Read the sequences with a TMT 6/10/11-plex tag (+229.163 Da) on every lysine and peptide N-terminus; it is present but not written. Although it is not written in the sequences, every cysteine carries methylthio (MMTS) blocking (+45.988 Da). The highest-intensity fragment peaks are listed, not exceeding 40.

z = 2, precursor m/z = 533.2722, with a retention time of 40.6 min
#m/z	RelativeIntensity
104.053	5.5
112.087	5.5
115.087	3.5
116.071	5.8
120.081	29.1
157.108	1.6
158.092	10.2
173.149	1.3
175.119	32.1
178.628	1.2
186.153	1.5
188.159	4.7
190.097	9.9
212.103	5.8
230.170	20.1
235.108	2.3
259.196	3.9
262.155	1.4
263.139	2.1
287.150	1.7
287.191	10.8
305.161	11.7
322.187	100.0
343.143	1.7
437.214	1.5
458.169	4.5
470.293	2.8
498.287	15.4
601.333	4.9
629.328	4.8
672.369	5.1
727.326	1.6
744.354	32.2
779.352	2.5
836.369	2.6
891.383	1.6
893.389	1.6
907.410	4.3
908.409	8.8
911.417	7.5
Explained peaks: 175.119 y1 +R; 322.187 y2 +F; 437.214 y3 +D; 779.352 y6 +PNM; 287.191 b1 +G; 498.287 b3 +PN; 629.328 b4 +M; 744.354 b5 +D; 157.108 y1-H2O; 158.092 y1-NH3; 305.161 y2-NH3; 727.326 b5-NH3; 259.196 a1; 470.293 a3; 601.333 a4; 212.103 internal-PN; 343.143 internal-PNM; 458.169 internal-PNMD; 104.053 imm. M; 112.087 imm. R-NH3; 120.081 imm. F; 230.170 whole tag
Best match: GPNMDFR
Estimated confidence: probable
Formula: C43[13C]4H73N12[15N]O13S
Monoisotopic mass: 1064.5276 Da
Mass error: +2.1 ppm
Backbone bonds with an ion: 5 of 6

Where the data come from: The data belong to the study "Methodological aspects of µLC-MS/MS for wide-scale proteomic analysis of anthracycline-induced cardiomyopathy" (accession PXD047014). In terms of species, the sample is from Oryctolagus cuniculus. LV myocardium lysed in SDC/urea, TCEP/MMTS, acetone precipitation, Lys-C/trypsin digestion, TMT 10-plex labelling and pooling, high-pH reversed-phase fractionation, microflow (HALO C18, 1 mm) or nanoflow LC on Q Exactive Plus, positive mode MS2. Enzyme used for proteolysis: trypsin. Precursor fragmentation: HCD.